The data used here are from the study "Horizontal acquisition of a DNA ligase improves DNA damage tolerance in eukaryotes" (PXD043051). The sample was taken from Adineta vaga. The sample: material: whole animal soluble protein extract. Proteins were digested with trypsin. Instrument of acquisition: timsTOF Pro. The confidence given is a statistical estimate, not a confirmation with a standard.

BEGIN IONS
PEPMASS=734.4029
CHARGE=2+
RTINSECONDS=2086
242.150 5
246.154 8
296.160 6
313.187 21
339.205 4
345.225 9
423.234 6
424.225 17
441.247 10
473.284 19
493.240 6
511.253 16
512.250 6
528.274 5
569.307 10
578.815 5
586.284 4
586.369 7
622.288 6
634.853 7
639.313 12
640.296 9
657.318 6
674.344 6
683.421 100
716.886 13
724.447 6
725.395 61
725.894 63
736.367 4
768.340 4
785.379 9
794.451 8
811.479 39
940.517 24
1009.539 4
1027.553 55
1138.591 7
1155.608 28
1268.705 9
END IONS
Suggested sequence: QALQSEQPLQVAR
Assignment confidence: 99%
Modifications: none | Formula: C62H106N20O21 | Share of listed intensity explained: 91% | Bond coverage: 10 of 12 | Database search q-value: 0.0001
Peak assignments:
LQ internal	242.150
y2	246.154
b3-NH3	296.160
b3	313.187
QPL internal	339.205
y3	345.225
b4-H2O	423.234
b4-NH3	424.225
b4	441.247
y4	473.284
b5-NH3	511.253
b5	528.274
y10-H2O++	569.307
y5	586.369
y11++	634.853
b6-H2O	639.313
b6-NH3	640.296
b6	657.318
y6	683.421
p-H2O++	725.395
p-NH3++	725.894
b7-NH3	768.340
b7	785.379
y7-NH3	794.451
y7	811.479
y8	940.517
y9-H2O	1009.539
y9	1027.553
y10-NH3	1138.591
y10	1155.608
y11	1268.705